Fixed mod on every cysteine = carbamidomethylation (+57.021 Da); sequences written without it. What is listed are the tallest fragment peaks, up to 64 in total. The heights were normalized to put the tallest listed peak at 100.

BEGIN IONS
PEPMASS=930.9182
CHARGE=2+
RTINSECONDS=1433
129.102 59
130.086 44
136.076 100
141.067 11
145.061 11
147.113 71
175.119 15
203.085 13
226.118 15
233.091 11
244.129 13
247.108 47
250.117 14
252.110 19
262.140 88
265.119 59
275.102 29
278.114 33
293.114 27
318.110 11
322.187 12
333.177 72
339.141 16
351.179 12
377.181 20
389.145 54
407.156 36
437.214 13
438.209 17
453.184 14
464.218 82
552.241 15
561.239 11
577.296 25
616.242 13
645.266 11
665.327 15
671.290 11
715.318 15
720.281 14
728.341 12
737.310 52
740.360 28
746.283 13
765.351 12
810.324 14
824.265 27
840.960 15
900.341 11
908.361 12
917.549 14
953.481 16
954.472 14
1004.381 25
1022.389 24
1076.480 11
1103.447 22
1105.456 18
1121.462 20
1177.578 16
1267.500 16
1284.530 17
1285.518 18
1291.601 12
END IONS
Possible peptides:
#1 EYNYNSHNVYIMADK: high
Modified residues: none
Molecular formula: C82H117N21O27S
Calculated monoisotopic mass: 1859.8148 Da
Matched intensity: 72%
From protein: Green fluorescent protein (GFP, P42212)
Neutral mass: 1859.822 Da
Cleavage: one end was not made by the enzyme
Explained peaks:
129.102: y1-H2O
130.086: y1-NH3
136.076: immonium Y
147.113: y1
203.085: int(MA)
244.129: y2-H2O
250.117: int(YN-CO)
252.110: int(HN)
262.140: y2
265.119: a2
275.102: b2-H2O
278.114: int(YN)
293.114: b2
318.110: int(MAD)
333.177: y3
339.141: int(NSH)
351.179: int(HNV)
377.181: int(NVY)
389.145: b3-H2O
407.156: b3
438.209: int(SHNV)
453.184: int(NSHN)
464.218: y4
552.241: b9-H2O^2
561.239: b9^2
577.296: y5
740.360: y6
908.361: b7
953.481: y8
1004.381: b8-H2O
1022.389: b8
1103.447: b9-H2O
1121.462: b9
1177.578: y10
1267.500: b10-NH3
1284.530: b10
1291.601: y11

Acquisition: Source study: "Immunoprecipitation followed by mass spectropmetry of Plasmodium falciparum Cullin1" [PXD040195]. The sample originates from Plasmodium falciparum 3D7. Experimental condition: material: parasite lysate (asexual erythrocytic stages); genotype: GFP-expressing control; treatment: GFP-Trap immunoprecipitation; time: asynchronous culture; medium: RPMI 1640-albumax with human erythrocytes; extract: GFP-Trap eluate, in-gel tryptic digest. For digestion, trypsin was used. The fragmentation method was HCD, and the measurements were made on Q Exactive HF.